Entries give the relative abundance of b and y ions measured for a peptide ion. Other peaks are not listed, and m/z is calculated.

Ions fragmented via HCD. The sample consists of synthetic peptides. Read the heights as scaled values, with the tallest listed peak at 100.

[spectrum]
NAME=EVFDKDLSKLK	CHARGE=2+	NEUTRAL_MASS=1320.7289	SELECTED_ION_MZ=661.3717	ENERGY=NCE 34
idx | Peak m/z | RelativeIntensity % | Annotation
1 | 147.11 | 91 | y1
2 | 229.12 | 67 | b2
3 | 260.20 | 67 | y2
4 | 388.29 | 22 | y3
5 | 416.27 | 20 | y7^2+
6 | 473.78 | 20 | y8^2+
7 | 475.32 | 37 | y4
8 | 547.32 | 87 | y9^2+
9 | 588.41 | 39 | y5
10 | 596.85 | 24 | y10^2+
11 | 619.31 | 22 | b5
12 | 703.43 | 74 | y6
13 | 734.34 | 22 | b6
14 | 831.53 | 74 | y7
15 | 847.42 | 11 | b7
16 | 934.45 | 13 | b8
17 | 946.56 | 80 | y8
18 | 1062.55 | 11 | b9
19 | 1093.63 | 100 | y9

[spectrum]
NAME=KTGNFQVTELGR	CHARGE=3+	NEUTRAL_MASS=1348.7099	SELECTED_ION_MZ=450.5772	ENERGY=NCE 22
idx | Peak m/z | RelativeIntensity % | Annotation
1 | 230.15 | 2 | b2
2 | 232.14 | 12 | y2
3 | 274.64 | 3 | b5^2+
4 | 288.16 | 19 | y5^2+
5 | 337.70 | 5 | y6^2+
6 | 338.67 | 25 | b6^2+
7 | 345.22 | 25 | y3
8 | 388.21 | 5 | b7^2+
9 | 401.21 | 9 | b4
10 | 438.73 | 9 | b8^2+
11 | 474.27 | 36 | y4
12 | 475.26 | 6 | y8^2+
13 | 503.25 | 2 | b9^2+
14 | 548.28 | 15 | b5
15 | 575.31 | 100 | y5
16 | 674.38 | 43 | y6
17 | 676.34 | 41 | b6
18 | 775.41 | 17 | b7
19 | 802.44 | 1 | y7
20 | 876.46 | 2 | b8
21 | 1005.50 | 2 | b9

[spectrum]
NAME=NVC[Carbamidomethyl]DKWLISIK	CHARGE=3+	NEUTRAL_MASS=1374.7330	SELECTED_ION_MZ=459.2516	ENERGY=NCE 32
idx | Peak m/z | RelativeIntensity % | Annotation
1 | 147.11 | 89 | y1
2 | 214.12 | 21 | b2
3 | 230.66 | 7 | y4^2+
4 | 260.20 | 41 | y2
5 | 347.23 | 100 | y3
6 | 374.15 | 4 | b3
7 | 444.29 | 8 | y7^2+
8 | 460.31 | 91 | y4
9 | 489.18 | 3 | b4
10 | 501.80 | 13 | y8^2+
11 | 573.40 | 55 | y5
12 | 581.82 | 78 | y9^2+
13 | 617.27 | 4 | b5
14 | 631.35 | 11 | y10^2+
15 | 759.48 | 41 | y6
16 | 803.35 | 12 | b6
17 | 887.57 | 10 | y7
18 | 1002.60 | 9 | y8

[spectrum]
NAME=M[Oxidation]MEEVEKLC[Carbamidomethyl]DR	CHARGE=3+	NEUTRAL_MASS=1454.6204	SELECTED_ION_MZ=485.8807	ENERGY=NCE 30
idx | Peak m/z | RelativeIntensity % | Annotation
1 | 175.12 | 46 | y1
2 | 279.08 | 11 | b2
3 | 282.13 | 10 | y4^2+
4 | 290.15 | 4 | y2
5 | 346.18 | 26 | y5^2+
6 | 408.13 | 9 | b3
7 | 410.70 | 20 | y6^2+
8 | 450.18 | 79 | y3
9 | 460.24 | 39 | y7^2+
10 | 524.76 | 46 | y8^2+
11 | 537.17 | 4 | b4
12 | 563.26 | 100 | y4
13 | 589.28 | 67 | y9^2+
14 | 654.80 | 47 | y10^2+
15 | 691.36 | 37 | y5
16 | 820.40 | 31 | y6
17 | 919.47 | 13 | y7
18 | 1048.51 | 4 | y8

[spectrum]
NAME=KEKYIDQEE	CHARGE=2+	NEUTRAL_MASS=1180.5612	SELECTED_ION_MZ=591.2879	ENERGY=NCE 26
idx | Peak m/z | RelativeIntensity % | Annotation
1 | 148.06 | 40 | y1
2 | 277.10 | 33 | y2
3 | 405.16 | 32 | y3
4 | 517.76 | 100 | b8^2+
5 | 549.30 | 24 | b4
6 | 662.39 | 66 | b5
7 | 777.41 | 67 | b6
8 | 905.47 | 50 | b7
9 | 924.43 | 21 | y7
10 | 1034.52 | 41 | b8
11 | 1053.47 | 36 | y8

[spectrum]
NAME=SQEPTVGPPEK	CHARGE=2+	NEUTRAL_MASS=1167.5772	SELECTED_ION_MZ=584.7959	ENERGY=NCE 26
idx | Peak m/z | RelativeIntensity % | Annotation
1 | 147.11 | 2 | y1
2 | 216.10 | 60 | b2
3 | 345.14 | 34 | b3
4 | 373.21 | 1 | y3
5 | 412.73 | 11 | y8^2+
6 | 470.26 | 11 | y4
7 | 477.25 | 3 | y9^2+
8 | 527.28 | 25 | y5
9 | 541.28 | 1 | y10^2+
10 | 626.35 | 4 | y6
11 | 642.31 | 3 | b6
12 | 699.33 | 3 | b7
13 | 727.40 | 5 | y7
14 | 824.45 | 100 | y8
15 | 953.49 | 48 | y9

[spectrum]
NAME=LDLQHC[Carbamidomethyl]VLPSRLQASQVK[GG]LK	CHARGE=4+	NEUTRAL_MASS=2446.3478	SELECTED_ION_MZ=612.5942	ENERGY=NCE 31
idx | Peak m/z | RelativeIntensity % | Annotation
1 | 147.11 | 3 | y1
2 | 229.12 | 8 | b2
3 | 260.20 | 5 | y2
4 | 433.71 | 4 | b7^2+
5 | 490.29 | 2 | y12^3+
6 | 502.33 | 8 | y3
7 | 601.40 | 7 | y4
8 | 607.32 | 2 | b5
9 | 642.89 | 1 | y10^2+
10 | 660.04 | 13 | y16^3+
11 | 686.41 | 3 | y11^2+
12 | 729.46 | 2 | y5
13 | 734.93 | 100 | y12^2+
14 | 740.42 | 18 | y18^3+
15 | 767.35 | 4 | b6
16 | 778.76 | 42 | y19^3+
17 | 780.92 | 2 | b13^2+
18 | 791.48 | 13 | y13^2+
19 | 816.44 | 3 | b14^2+
20 | 841.01 | 4 | y14^2+
21 | 859.95 | 3 | b15^2+
22 | 866.42 | 22 | b7
23 | 921.02 | 5 | y15^2+
24 | 923.98 | 3 | b16^2+
25 | 973.52 | 2 | b17^2+
26 | 979.50 | 3 | b8
27 | 989.55 | 4 | y16^2+

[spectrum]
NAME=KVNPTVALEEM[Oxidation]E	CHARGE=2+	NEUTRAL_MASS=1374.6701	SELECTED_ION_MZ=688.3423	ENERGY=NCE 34
idx | Peak m/z | RelativeIntensity % | Annotation
1 | 148.06 | 30 | y1
2 | 228.17 | 7 | b2
3 | 295.10 | 100 | y2
4 | 342.21 | 28 | b3
5 | 355.71 | 8 | b7^2+
6 | 424.14 | 14 | y3
7 | 476.78 | 4 | b9^2+
8 | 540.31 | 8 | b5
9 | 553.18 | 3 | y4
10 | 639.38 | 35 | b6
11 | 666.27 | 4 | y5
12 | 710.42 | 35 | b7
13 | 737.30 | 6 | y6
14 | 823.50 | 30 | b8
15 | 952.55 | 24 | b9
16 | 1034.47 | 2 | y9
17 | 1081.59 | 17 | b10

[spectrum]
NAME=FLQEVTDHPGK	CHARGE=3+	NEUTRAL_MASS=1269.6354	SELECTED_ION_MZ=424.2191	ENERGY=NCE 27
idx | Peak m/z | RelativeIntensity % | Annotation
1 | 147.11 | 10 | y1
2 | 204.13 | 13 | y2
3 | 219.63 | 5 | y4^2+
4 | 261.16 | 35 | b2
5 | 277.14 | 2 | y5^2+
6 | 301.19 | 100 | y3
7 | 327.66 | 18 | y6^2+
8 | 377.20 | 18 | y7^2+
9 | 389.22 | 7 | b3
10 | 438.25 | 28 | y4
11 | 441.72 | 7 | y8^2+
12 | 505.75 | 25 | y9^2+
13 | 518.26 | 7 | b4
14 | 553.27 | 23 | y5
15 | 562.29 | 18 | y10^2+
16 | 654.32 | 68 | y6
17 | 753.39 | 38 | y7
18 | 882.43 | 28 | y8

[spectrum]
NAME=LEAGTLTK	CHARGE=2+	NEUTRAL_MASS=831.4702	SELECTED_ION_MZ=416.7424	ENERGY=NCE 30
idx | Peak m/z | RelativeIntensity % | Annotation
1 | 147.11 | 10 | y1
2 | 243.13 | 33 | b2
3 | 248.16 | 25 | y2
4 | 314.17 | 2 | b3
5 | 361.24 | 10 | y3
6 | 462.29 | 4 | y4
7 | 472.24 | 2 | b5
8 | 519.31 | 18 | y5
9 | 590.35 | 100 | y6
10 | 719.39 | 49 | y7

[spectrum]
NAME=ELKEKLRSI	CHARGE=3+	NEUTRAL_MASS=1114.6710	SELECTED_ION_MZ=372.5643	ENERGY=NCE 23
idx | Peak m/z | RelativeIntensity % | Annotation
1 | 132.10 | 2 | y1
2 | 219.13 | 3 | y2
3 | 244.66 | 7 | y4^2+
4 | 308.71 | 9 | y5^2+
5 | 371.23 | 1 | b3
6 | 373.23 | 15 | y6^2+
7 | 375.24 | 24 | y3
8 | 437.28 | 44 | y7^2+
9 | 449.28 | 2 | b7^2+
10 | 488.32 | 39 | y4
11 | 492.80 | 100 | b8^2+
12 | 493.82 | 22 | y8^2+
13 | 500.27 | 2 | b4
14 | 616.41 | 4 | y5
15 | 745.46 | 4 | y6

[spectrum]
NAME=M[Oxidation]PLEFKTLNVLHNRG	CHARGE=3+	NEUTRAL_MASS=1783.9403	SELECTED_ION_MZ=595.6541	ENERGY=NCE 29
idx | Peak m/z | RelativeIntensity % | Annotation
1 | 242.12 | 9 | y4^2+
2 | 245.10 | 13 | b2
3 | 298.67 | 7 | y5^2+
4 | 346.18 | 12 | y3
5 | 348.20 | 4 | y6^2+
6 | 358.18 | 12 | b3
7 | 405.22 | 7 | y7^2+
8 | 461.76 | 4 | y8^2+
9 | 483.24 | 47 | y4
10 | 487.22 | 4 | b4
11 | 488.76 | 2 | b8^2+
12 | 512.29 | 19 | y9^2+
13 | 545.78 | 2 | b9^2+
14 | 576.34 | 13 | y10^2+
15 | 595.32 | 39 | b10^2+
16 | 596.33 | 100 | y5
17 | 634.29 | 2 | b5
18 | 649.87 | 26 | y11^2+
19 | 651.86 | 3 | b11^2+
20 | 695.39 | 12 | y6
21 | 714.39 | 32 | y12^2+
22 | 720.39 | 3 | b12^2+
23 | 770.93 | 33 | y13^2+
24 | 809.44 | 16 | y7
25 | 819.46 | 27 | y14^2+
26 | 863.43 | 2 | b7
27 | 922.52 | 5 | y8
28 | 976.52 | 2 | b8
29 | 1023.57 | 7 | y9
30 | 1090.56 | 2 | b9
31 | 1151.66 | 1 | y10

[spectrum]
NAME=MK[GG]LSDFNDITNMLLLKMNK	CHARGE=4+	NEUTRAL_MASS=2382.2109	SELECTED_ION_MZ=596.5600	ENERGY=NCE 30
idx | Peak m/z | RelativeIntensity % | Annotation
1 | 147.11 | 7 | y1
2 | 261.16 | 13 | y2
3 | 374.19 | 12 | b2
4 | 392.20 | 8 | y3
5 | 475.72 | 5 | b7^2+
6 | 487.27 | 11 | b3
7 | 495.80 | 6 | y8^2+
8 | 520.29 | 12 | y4
9 | 533.24 | 13 | b8^2+
10 | 552.82 | 19 | y9^2+
11 | 574.30 | 5 | b4
12 | 603.34 | 100 | y10^2+
13 | 633.38 | 15 | y5
14 | 659.88 | 27 | y11^2+
15 | 689.33 | 31 | b5
16 | 717.40 | 29 | y12^2+
17 | 746.46 | 22 | y6
18 | 774.42 | 20 | y13^2+
19 | 836.40 | 22 | b6
20 | 859.54 | 17 | y7
21 | 950.44 | 4 | b7
22 | 990.58 | 9 | y8
23 | 1065.47 | 14 | b8
24 | 1104.63 | 5 | y9